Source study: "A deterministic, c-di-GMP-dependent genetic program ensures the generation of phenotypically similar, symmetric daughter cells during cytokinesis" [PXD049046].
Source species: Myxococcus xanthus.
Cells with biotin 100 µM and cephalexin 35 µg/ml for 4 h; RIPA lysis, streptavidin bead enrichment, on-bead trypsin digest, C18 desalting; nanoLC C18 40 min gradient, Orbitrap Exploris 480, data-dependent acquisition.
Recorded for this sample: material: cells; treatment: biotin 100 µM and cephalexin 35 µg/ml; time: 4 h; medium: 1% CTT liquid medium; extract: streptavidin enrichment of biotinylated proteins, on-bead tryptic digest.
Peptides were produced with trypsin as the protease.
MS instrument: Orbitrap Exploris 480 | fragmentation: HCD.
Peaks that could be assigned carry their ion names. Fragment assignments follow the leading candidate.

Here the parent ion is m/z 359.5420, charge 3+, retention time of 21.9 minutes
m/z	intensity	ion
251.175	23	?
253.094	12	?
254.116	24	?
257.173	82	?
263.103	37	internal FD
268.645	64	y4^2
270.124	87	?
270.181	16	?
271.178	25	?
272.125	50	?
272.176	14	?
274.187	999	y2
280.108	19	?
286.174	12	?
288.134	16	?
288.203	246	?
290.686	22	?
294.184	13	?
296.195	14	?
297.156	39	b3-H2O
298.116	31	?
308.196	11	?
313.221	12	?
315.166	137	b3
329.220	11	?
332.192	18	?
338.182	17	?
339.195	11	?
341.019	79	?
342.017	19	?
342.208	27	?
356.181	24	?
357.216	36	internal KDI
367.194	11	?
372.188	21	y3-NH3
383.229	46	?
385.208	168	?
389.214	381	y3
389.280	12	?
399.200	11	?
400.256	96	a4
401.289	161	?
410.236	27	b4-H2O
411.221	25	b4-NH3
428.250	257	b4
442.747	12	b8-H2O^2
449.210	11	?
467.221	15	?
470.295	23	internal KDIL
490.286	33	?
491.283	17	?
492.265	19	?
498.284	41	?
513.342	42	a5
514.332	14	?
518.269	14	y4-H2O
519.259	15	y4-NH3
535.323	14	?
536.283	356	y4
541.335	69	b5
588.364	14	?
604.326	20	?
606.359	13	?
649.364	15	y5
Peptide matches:
#1 AKDILFDVR - 99%
Mods: none
Molecular formula: C49H81N13O14
Calculated monoisotopic mass: 1075.6026 Da
Precursor mass error: +1.5 ppm
Bonds covered: 5 of 8
From protein: Chaperonin GroEL 2 (groEL2, Q1D2S1)
Species: Myxococcus xanthus
Neutral mass: 1075.604 Da
Residues whose order the peaks leave open: A1-D3, V8-R9